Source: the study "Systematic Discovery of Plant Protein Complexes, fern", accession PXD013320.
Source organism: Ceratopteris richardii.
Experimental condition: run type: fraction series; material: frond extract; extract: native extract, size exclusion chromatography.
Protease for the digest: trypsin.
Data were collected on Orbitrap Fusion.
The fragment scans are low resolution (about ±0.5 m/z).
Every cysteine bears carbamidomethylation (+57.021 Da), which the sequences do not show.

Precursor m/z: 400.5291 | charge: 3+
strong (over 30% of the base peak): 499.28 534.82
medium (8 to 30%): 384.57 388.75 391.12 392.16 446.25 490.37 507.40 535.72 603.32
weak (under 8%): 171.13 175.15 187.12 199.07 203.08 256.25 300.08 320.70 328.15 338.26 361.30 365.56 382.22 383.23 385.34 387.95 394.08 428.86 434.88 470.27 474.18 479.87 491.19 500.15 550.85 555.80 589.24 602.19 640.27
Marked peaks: [(175.15, "a(2)"), (203.08, "b(2)"), (320.70, "y(6)++"), (434.88, "y(8)++"), (470.27, "y(4)"), (490.37, "y(9)-H2O++"), (499.28, "y(9)++"), (534.82, "y(10)++"), (640.27, "y(6)")]
Interpretation: MAEVEGLDAHK
Estimated probability: 99%
Modifications: none | Elemental formula: C50H82N14O18S | Precursor mass error: +0.2 ppm | Explained intensity: 45% | Protein: histidinol dehydrogenase (KP509_29G061700, A0A8T2R976) | Stretches of unproven order: V4-E5, G6-L7, D8-K11